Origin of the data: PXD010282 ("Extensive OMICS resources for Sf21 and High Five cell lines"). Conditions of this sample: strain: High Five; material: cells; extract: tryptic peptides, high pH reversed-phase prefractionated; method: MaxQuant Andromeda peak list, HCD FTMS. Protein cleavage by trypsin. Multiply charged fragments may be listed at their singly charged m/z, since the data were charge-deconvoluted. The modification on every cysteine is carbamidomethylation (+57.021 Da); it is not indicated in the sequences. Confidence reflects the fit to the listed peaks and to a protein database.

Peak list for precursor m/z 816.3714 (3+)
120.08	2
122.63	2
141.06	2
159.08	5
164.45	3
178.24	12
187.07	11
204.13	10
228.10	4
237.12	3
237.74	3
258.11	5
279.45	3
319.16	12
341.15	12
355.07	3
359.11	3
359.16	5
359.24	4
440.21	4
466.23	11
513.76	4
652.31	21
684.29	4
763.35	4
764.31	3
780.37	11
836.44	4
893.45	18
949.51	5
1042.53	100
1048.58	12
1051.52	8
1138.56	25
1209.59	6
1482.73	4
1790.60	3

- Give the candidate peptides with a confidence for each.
  GEATVTYEDSNAASSAIQWFDGK (confident, 99%)

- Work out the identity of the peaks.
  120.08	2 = immonium F
122.63	2 = none
141.06	2 = none
159.08	5 = a2
164.45	3 = none
178.24	12 = none
187.07	11 = b2
204.13	10 = y2
228.10	4 = none
237.12	3 = none
237.74	3 = none
258.11	5 = b3
279.45	3 = none
319.16	12 = y3
341.15	12 = b4-H2O
355.07	3 = none
359.11	3 = none
359.16	5 = b4
359.24	4 = none
440.21	4 = b5-H2O
466.23	11 = y4
513.76	4 = none
652.31	21 = y5
684.29	4 = none
763.35	4 = none
764.31	3 = none
780.37	11 = y6
836.44	4 = none
893.45	18 = y7
949.51	5 = none
1042.53	100 = none
1048.58	12 = none
1051.52	8 = y9
1138.56	25 = y10
1209.59	6 = y11
1482.73	4 = none
1790.60	3 = none